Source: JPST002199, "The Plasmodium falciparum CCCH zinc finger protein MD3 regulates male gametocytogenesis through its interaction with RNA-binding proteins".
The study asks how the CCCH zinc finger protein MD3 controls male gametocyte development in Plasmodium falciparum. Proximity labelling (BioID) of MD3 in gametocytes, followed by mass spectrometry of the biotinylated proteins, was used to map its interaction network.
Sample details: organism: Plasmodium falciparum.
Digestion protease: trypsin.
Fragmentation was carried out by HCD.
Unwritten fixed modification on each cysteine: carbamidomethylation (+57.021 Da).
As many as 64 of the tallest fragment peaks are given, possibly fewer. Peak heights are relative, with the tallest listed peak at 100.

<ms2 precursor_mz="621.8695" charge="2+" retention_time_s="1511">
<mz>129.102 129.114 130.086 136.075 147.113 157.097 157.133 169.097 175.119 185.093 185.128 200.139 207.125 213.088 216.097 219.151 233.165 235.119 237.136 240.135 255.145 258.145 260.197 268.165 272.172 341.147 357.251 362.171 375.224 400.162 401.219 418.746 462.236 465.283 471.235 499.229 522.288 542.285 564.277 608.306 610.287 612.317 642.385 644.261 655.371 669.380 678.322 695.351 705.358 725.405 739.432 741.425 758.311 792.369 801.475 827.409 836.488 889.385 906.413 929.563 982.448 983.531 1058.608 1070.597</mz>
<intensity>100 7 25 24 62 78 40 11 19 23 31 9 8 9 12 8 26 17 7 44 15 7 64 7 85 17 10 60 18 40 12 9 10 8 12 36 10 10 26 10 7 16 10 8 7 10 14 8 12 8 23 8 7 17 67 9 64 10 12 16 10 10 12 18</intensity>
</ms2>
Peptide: ALEKPTTLELK
Conf.: confident
Modifications: none | Precursor error: +1.1 ppm | Share of listed intensity explained: 38% | Cleavages seen: 6 of 10 | Measured neutral mass: 1241.724 Da
Fragment matches: 129.102 is y1-H2O, 130.086 is y1-NH3, 147.113 is y1, 157.133 is a2, 185.128 is b2, 260.197 is y2, 418.746 is b8-H2O(2+), 465.283 is y8(2+), 522.288 is b5-NH3, 542.285 is int PTTLE, 741.425 is b7, 801.475 is y7, 836.488 is b8-H2O, 929.563 is y8, 983.531 is b9, 1058.608 is y9